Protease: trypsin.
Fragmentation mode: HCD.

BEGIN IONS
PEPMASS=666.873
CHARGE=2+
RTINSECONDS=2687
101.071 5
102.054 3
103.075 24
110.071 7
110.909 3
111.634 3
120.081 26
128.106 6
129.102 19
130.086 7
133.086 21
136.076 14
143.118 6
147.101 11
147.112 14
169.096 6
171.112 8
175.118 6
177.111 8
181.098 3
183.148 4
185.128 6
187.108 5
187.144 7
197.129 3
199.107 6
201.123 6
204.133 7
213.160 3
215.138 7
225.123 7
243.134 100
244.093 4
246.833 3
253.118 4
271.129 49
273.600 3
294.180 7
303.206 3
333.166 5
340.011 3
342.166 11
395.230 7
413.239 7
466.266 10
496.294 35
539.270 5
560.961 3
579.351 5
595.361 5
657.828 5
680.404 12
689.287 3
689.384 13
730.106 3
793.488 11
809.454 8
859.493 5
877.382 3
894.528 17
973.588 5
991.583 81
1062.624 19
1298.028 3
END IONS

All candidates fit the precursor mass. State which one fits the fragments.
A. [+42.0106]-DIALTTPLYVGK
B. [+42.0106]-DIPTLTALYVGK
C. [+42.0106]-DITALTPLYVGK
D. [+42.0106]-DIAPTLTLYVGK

Answer: D ([+42.0106]-DIAPTLTLYVGK).

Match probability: 99%
Peak annotations:
| m/z | ion |
|---|---|
| 129.102 | y1-H2O |
| 130.086 | y1-NH3 |
| 136.076 | Imm-Y |
| 147.112 | y1 |
| 169.096 | internal AP |
| 171.112 | internal PT-CO |
| 181.098 | internal PT-H2O |
| 185.128 | internal IA |
| 187.108 | y2-NH3 |
| 187.144 | internal TL-CO |
| 197.129 | internal TL-H2O |
| 199.107 | internal PT |
| 204.133 | y2 |
| 215.138 | internal TL |
| 243.134 | a2 |
| 253.118 | b2-H2O |
| 271.129 | b2 |
| 303.206 | y3 |
| 342.166 | b3 |
| 413.239 | internal PTLT |
| 466.266 | y4 |
| 496.294 | y9²⁺ |
| 579.351 | y5 |
| 680.404 | y6 |
| 689.384 | internal PTLTLY |
| 793.488 | y7 |
| 894.528 | y8 |
| 973.588 | y9-H2O |
| 991.583 | y9 |
| 1062.624 | y10 |